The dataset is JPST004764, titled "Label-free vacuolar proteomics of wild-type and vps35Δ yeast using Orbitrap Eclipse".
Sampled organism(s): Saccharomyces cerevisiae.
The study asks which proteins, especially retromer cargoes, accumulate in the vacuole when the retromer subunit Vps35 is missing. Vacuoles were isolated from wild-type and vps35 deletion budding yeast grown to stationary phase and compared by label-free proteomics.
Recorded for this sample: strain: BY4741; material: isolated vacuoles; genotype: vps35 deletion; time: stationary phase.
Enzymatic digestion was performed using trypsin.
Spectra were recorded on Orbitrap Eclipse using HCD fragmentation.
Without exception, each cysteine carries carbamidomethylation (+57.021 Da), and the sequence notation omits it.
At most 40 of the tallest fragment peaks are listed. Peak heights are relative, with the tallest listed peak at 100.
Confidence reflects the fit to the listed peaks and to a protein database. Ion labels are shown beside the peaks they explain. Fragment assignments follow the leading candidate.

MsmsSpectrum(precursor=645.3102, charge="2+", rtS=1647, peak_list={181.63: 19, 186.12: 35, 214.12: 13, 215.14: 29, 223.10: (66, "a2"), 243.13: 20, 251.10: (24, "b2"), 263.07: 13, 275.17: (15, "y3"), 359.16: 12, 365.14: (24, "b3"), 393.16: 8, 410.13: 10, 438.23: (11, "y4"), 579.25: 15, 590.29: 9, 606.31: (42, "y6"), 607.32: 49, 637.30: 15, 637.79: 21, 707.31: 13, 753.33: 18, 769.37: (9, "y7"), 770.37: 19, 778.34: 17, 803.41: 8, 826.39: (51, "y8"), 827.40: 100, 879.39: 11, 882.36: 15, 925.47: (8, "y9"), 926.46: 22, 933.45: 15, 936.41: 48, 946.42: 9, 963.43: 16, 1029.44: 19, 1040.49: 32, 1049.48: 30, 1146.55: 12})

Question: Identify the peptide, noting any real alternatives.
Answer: SYNVGYPAYGAK, 0.99

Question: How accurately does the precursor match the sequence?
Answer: The mass error is -2.3 ppm, as the calculated m/z is 645.3117.

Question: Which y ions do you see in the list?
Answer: y3, y4, y6, y7, y8 and y9.

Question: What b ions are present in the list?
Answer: b2 and b3.

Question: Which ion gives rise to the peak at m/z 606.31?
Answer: m/z 606.31, ion y6, the last 6 residues (PAYGAK), charge 1+.